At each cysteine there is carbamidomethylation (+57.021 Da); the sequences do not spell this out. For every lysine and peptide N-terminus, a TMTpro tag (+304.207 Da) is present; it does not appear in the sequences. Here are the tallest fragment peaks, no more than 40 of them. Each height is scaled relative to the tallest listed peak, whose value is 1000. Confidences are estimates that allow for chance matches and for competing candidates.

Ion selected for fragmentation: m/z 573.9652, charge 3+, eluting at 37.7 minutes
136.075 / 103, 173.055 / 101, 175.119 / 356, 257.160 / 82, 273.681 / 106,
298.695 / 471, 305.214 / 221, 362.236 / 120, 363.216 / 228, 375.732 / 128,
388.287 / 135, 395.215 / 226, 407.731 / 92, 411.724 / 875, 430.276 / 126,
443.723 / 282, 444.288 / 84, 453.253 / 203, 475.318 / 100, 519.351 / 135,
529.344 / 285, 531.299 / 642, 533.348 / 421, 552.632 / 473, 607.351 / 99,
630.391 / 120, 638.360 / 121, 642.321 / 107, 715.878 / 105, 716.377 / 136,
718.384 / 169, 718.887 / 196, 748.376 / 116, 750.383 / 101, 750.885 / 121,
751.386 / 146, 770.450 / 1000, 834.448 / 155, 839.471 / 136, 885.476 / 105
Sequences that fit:
1) RYM(+15.99)DGM(+15.99)TVGVVR 90%
Mods: oxidation on M3 and oxidation on M6; Formula: C66[13C]7H123N19[15N]2O22S2; Theoretical neutral mass: 1718.8769 Da; Precursor error: -1.8 ppm; Matched intensity: 38%; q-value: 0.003; Source protein: Fibulin-1 (FBLN1, P23142); Taxon: Homo sapiens; Observed mass: 1718.874 Da
Labelled peaks:
mz,ion
175.119,y1
430.276,y4
529.344,y5
630.391,y6
834.448,y8
443.723,b4++
257.160,y2-NH3
770.450,y8-CH4SO
885.476,y9-CH4SO
607.351,b2-NH3
552.632,parent-CH4SO+++
136.075,Imm-Y
305.214,whole tag

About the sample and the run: Sample species: Homo sapiens. Cleaved with trypsin. For these measurements the instrument was Orbitrap Exploris 480 and fragmentation was done by HCD.